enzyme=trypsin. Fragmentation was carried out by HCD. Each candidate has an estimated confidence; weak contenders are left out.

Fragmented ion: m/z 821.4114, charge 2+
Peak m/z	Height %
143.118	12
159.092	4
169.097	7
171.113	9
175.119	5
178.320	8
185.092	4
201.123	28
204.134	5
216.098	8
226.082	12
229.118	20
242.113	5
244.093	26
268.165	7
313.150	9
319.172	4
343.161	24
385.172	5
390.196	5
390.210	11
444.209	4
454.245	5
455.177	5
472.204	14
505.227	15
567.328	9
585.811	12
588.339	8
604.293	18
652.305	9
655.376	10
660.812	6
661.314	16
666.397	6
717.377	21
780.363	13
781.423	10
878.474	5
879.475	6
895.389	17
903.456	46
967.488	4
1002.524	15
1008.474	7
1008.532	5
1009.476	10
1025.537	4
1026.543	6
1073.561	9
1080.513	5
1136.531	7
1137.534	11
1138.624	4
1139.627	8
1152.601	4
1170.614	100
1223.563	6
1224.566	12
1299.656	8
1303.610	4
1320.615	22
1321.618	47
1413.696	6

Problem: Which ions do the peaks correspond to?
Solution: y2 at 204.134, y4 at 390.196, y5 at 505.227, y6 at 604.293, y7 at 717.377, y8 at 903.456, y9 at 1002.524, y10 at 1073.561, y11 at 1170.614, y11^2 at 585.811, y12 at 1299.656, y13 at 1413.696, b2 at 229.118, b3 at 343.161, b4 at 472.204, y11-H2O at 1152.601, b4-NH3 at 455.177, a2 at 201.123, a4 at 444.209, internal PA at 169.097, internal NE-CO at 216.098, internal NE-H2O at 226.082, internal NE at 244.093, internal PAV at 268.165, internal PAVW at 454.245, internal PAVWL at 567.328, internal PAVWLV at 666.397, immonium W at 159.092

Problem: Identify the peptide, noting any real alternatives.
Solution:
1. DLNEPAVWLVDGEGK 0.99
Another precursor seems to contribute: AVLKDQPWSLPSGALDQFDASGR/3 at m/z 820.08, with b2 at 171.113, y1 at 175.119, y3 at 319.172, y4 at 390.210, y6 at 652.305, b6 at 655.376, y7 at 780.363, y8 at 895.389, y9 at 1008.474, b9 at 1025.537, y11 at 1136.531, b10 at 1138.624, y12 at 1223.563, y13 at 1320.615